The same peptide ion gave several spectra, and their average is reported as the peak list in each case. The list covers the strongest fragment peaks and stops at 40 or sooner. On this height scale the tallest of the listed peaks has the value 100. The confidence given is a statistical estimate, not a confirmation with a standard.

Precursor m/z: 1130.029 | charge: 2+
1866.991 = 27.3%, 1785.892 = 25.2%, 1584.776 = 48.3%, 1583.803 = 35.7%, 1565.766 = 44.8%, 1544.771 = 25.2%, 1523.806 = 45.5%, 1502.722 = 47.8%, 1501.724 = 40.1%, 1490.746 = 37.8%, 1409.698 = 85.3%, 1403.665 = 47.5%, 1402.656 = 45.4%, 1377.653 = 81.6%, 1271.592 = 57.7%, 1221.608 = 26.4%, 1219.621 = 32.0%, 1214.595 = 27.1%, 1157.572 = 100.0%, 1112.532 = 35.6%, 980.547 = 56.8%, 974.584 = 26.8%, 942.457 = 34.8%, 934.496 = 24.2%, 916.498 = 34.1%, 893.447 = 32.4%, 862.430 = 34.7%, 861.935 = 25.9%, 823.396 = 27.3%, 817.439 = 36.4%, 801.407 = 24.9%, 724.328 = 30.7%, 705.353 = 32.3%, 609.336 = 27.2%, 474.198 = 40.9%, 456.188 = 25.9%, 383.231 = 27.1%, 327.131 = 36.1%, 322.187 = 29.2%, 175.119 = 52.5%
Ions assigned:
y1: 175.119
y5: 609.336
y7: 817.439
y10: 1157.572
y12: 1403.665
y13: 1502.722
y14(2+): 801.407
y16: 1785.892
y16(2+): 893.447
b3: 327.131
b4: 474.198
y14-H2O: 1583.803
y14-NH3: 1584.776
b4-H2O: 456.188
int. PSVV: 383.231
Best candidate: Q[-17.0265]QSFPSVVMN[+0.9840]PQDAHSAYIR - high
Modifications: cyclisation to pyroglutamate on Q1 and deamidation on N10
Backbone bonds with an ion: 9 of 19
Protein: Constitutive ornithine decarboxylase (speC, P21169)
Residues: 610-629

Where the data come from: Biological source: Escherichia coli. Fragmentation type: HCD.